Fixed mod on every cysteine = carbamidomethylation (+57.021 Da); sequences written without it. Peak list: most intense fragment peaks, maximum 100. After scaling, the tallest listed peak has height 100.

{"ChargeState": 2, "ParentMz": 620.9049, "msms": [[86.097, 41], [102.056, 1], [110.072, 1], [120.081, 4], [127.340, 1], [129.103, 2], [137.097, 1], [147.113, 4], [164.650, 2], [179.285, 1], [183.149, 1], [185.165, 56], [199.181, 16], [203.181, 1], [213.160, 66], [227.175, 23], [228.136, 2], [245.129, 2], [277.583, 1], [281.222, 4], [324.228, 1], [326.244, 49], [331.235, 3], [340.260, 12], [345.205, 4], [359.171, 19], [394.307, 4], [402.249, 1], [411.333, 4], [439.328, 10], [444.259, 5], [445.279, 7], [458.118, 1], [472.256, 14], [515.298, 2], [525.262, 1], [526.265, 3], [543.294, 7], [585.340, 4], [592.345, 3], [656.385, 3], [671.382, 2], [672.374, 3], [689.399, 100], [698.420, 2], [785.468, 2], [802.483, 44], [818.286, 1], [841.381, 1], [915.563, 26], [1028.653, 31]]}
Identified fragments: 147.113: y1 +K | 331.235: y3 +LA | 445.279: y4 +N | 592.345: y5 +F | 689.399: y6 +P | 345.205: y6++ | 802.483: y7 +L | 915.563: y8 +L | 1028.653: y9 +L | 213.160: b2 +LV | 326.244: b3 +L | 439.328: b4 +L | 129.103: y1-H2O | 672.374: y6-NH3 | 185.165: a2 | 411.333: a4 | 199.181: int. LL-CO | 227.175: int. LL | 228.136: int. NL | 245.129: int. PF | 324.228: int. LLP | 340.260: int. LLL | 359.171: int. PFN | 472.256: int. LPFN | 543.294: int. PFNLA | 86.097: imm(L/I) | 120.081: imm(F)
Peptide candidates: {"LVLLLPFNLAK": "firm"}
Elemental formula: C62H105N13O13
Monoisotopic mass: 1239.7955 Da
Mass error: -0.2 ppm
Intensity explained: 92%
Bonds covered: 8 of 10
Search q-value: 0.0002
Organism: Flavobacterium johnsoniae
Precursor neutral mass: 1239.795 Da
Order taken from the database: L1-V2, L9-A10

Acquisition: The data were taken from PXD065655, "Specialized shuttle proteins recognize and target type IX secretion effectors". The sample was prepared from Flavobacterium johnsoniae. Sample conditions: strain: CJ1827 (streptomycin-resistant derivative of ATCC 17061); material: cell lysate; medium: Casitone Yeast Extract (CYE); extract: anti-GFP co-immunoprecipitation after DSSO cross-linking. Digestion protease: trypsin. The mass spectrometer was Q Exactive Plus. Processing: isotope clusters collapsed and converted to charge 1; other peaks left as measured.